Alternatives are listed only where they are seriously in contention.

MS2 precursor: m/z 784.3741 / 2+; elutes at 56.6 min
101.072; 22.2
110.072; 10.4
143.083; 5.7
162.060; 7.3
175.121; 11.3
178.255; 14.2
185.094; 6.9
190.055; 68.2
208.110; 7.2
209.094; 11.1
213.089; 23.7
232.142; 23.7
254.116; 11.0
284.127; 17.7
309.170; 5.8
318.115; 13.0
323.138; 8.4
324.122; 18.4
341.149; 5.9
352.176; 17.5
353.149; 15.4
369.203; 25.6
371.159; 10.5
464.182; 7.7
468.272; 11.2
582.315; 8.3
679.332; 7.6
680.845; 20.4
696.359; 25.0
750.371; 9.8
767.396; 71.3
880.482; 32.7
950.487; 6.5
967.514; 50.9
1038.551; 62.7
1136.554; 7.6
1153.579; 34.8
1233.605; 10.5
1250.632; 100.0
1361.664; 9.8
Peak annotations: 175.121 y1 +R | 232.142 y2 +G | 369.203 y3 +H | 468.272 y4 +V | 582.315 y5 +N | 696.359 y6 +N | 767.396 y7 +A | 880.482 y8 +I | 967.514 y9 +S | 1038.551 y10 +A | 1153.579 y11 +D | 1250.632 y12 +P | 190.055 b1 +[+42.0106]-M[+15.9949] | 318.115 b2 +Q | 352.176 y3-NH3 | 679.332 y6-NH3 | 750.371 y7-NH3 | 950.487 y9-NH3 | 1136.554 y11-NH3 | 1233.605 y12-NH3 | 1361.664 y13-NH3 | 680.845 y13-H2O^2 | 254.116 b2-CH4SO | 162.060 a1 | 185.094 internal PD-CO | 213.089 internal PD | 284.127 internal PDA | 341.149 internal QPD | 371.159 internal PDAS | 101.072 Q immonium | 110.072 H immonium
Peptide matches: {"[+42.0106]-M[+15.9949]QPDASIANNVHGR": 0.99}
Modified residues: acetylation on the N-terminus and oxidation on M1
Molecular formula: C63H102N22O23S
Calculated monoisotopic mass: 1566.7209 Da
Intensity explained: 89%
Cleavages seen: 13 of 13
Protein match: Efflux transporter, RND family, MFP subunit (Dhaf_1550, B8FP75)
Protein positions: 1-14
Observed mass: 1566.734 Da
Order taken from the database: none

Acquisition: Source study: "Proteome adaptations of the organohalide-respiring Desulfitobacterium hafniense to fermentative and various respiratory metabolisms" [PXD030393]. Source organism: Desulfitobacterium hafniense DCB-2. enzyme=trypsin. These are HCD spectra acquired on Orbitrap Fusion Lumos.